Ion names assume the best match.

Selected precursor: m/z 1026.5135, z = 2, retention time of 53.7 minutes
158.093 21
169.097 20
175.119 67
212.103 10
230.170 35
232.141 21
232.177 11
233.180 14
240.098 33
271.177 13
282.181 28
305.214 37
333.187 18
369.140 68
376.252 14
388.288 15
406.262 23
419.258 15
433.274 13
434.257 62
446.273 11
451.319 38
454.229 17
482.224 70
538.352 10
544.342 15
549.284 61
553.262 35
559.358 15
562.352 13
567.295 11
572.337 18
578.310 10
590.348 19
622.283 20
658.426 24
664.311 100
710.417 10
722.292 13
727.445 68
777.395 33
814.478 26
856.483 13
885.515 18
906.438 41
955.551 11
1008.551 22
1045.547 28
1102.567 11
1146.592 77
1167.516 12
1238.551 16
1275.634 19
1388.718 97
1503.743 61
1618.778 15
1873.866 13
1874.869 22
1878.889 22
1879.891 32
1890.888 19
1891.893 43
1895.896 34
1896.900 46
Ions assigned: 175.119 y1 +R | 232.141 y2 +G | 333.187 y3 +T | 446.273 y4 +L | 559.358 y5 +L | 727.445 y7 +PA | 814.478 y8 +S | 885.515 y9 +A | 1045.547 y10 +C[Carbamidomethyl] | 1146.592 y11 +T | 1275.634 y12 +E | 1388.718 y13 +L | 1503.743 y14 +D | 1618.778 y15 +D | 434.257 b1 +[TMTpro]-E | 549.284 b2 +D | 664.311 b3 +D | 777.395 b4 +L | 906.438 b5 +E | 1167.516 b7 +TC[Carbamidomethyl] | 1238.551 b8 +A | 158.093 y1-NH3 | 710.417 y7-NH3 | 406.262 a1 | 169.097 int PA | 282.181 int PAL | 305.214 tag ion
Sequences that fit: {"[TMTpro]-EDDLETC[Carbamidomethyl]ASPALLTGR": 0.99}
Modified residues: a TMTpro tag on the N-terminus and carbamidomethylation on C7
Molecular formula: C79[13C]7H143N21[15N]2O32S
Monoisotopic mass: 2051.0166 Da
Bond coverage: 14 of 15
Taxon: Rattus norvegicus
Precursor neutral mass: 2051.012 Da

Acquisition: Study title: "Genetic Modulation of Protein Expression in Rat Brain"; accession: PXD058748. This one is from Rattus norvegicus. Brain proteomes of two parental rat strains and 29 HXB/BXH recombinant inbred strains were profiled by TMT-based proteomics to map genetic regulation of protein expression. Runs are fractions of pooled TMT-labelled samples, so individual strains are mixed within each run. The proteins were cleaved with trypsin. Which instrument and fragmentation? Orbitrap Fusion and HCD.